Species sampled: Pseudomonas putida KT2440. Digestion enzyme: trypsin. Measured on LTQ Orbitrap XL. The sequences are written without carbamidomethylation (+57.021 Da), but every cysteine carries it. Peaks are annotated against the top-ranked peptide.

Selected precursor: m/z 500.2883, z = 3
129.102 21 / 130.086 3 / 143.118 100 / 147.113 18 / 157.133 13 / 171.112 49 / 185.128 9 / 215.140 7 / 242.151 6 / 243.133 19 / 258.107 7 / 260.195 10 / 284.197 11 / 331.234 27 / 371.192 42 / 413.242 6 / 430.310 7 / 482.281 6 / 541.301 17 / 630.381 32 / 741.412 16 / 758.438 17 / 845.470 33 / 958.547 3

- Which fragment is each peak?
  129.102 [y1-H2O] | 130.086 [y1-NH3] | 143.118 [a2] | 147.113 [y1] | 157.133 [AL-CO internal] | 171.112 [b2] | 185.128 [AL internal] | 215.140 [LE-CO internal] | 242.151 [QI internal] | 243.133 [LE internal] | 258.107 [EQ internal] | 260.195 [y2] | 284.197 [b3] | 331.234 [y3] | 371.192 [LEQ internal] | 413.242 [b4] | 430.310 [y4] | 541.301 [b5] | 630.381 [y6] | 741.412 [b7] | 758.438 [y7] | 845.470 [y8] | 958.547 [y9]

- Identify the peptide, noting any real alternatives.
  AVLEQISQEAVALK
Est. probability: 99%